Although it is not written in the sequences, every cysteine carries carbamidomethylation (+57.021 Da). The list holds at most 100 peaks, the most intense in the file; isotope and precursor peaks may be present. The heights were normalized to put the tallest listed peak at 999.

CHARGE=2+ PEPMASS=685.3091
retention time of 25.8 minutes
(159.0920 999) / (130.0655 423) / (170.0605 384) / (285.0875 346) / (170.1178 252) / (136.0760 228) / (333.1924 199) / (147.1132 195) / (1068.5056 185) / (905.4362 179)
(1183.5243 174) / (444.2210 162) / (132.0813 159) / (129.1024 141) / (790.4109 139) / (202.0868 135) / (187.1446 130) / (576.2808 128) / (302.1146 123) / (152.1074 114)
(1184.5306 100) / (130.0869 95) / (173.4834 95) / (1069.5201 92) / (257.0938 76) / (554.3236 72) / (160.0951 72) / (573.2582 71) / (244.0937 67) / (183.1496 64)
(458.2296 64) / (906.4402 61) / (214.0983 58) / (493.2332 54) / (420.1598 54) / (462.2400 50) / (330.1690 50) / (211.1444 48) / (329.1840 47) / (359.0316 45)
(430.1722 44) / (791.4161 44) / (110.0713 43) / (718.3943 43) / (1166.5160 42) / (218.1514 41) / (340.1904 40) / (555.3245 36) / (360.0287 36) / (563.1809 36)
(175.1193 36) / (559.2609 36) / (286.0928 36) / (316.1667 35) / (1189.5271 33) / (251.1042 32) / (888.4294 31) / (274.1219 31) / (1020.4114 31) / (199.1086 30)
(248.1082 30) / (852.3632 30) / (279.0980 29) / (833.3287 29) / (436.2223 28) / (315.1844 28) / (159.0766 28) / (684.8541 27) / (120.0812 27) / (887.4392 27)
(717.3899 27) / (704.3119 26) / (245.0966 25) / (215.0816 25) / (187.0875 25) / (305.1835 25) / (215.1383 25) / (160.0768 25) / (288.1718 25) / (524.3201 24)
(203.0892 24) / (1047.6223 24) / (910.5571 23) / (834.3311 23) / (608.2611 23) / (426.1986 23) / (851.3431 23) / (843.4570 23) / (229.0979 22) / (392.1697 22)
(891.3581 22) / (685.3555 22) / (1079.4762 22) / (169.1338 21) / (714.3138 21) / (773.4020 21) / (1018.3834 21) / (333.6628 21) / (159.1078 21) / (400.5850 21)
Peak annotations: y1 147.1132, y2 333.1924, y3 462.2400, y4 576.2808, y5 790.4109, y6 905.4362, y7 1068.5056, y8 1183.5243, b2 302.1146, y1-18 129.1024, y1-17 130.0869, y2-18 315.1844, y2-17 316.1667, y3-18 444.2210, y4-17 559.2609, y6-18 887.4392, y8-17 1166.5160, b6-17 891.3581, b7-17 1020.4114, a2 274.1219, NE internal 244.0937, DY-28 internal 251.1042, DY internal 279.0980, K[+86.0368]N internal 329.1840, DK[+86.0368] internal 330.1690, NEW internal 430.1722, YDK[+86.0368] internal 493.2332, DYDK[+86.0368] internal 608.2611, immonium Y 136.0760, immonium W 159.0920, immonium W iso1 160.0951, NE internal iso1 245.0966, y5 iso1 791.4161, y6 iso1 906.4402, y8 iso1 1184.5306
Proposed sequence: WDYDK[+86.0368]NEWK
Certainty: 90%
Mods: hydroxyisobutyrylation on K5
Precursor mass error: +3.7 ppm
Intensity explained: 50%
Cleavages seen: 8 of 8
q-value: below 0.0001
Protein: Cytochrome c oxidase subunit 4 isoform 1, mitochondrial (Cox4i1, P19783)
Location: 160-168
Organism: Mus musculus
Observed mass: 1368.604 Da
Order not fixed by the main ion series: none

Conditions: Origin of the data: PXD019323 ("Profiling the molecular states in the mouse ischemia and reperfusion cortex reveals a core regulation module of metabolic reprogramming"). Source species: Mus musculus. The study examines how lactate accumulating during the ischemia stage of ischemic stroke affects brain injury through protein lysine lactylation. Label-free proteome and lactylproteome profiling compared mouse ischemic cortex from sham mice, mice after 6 h ischemia, and mice after 1.5 h ischemia plus 24 h reperfusion, with three replicates per group. The digestion used trypsin. Measured on Q Exactive Plus (HCD).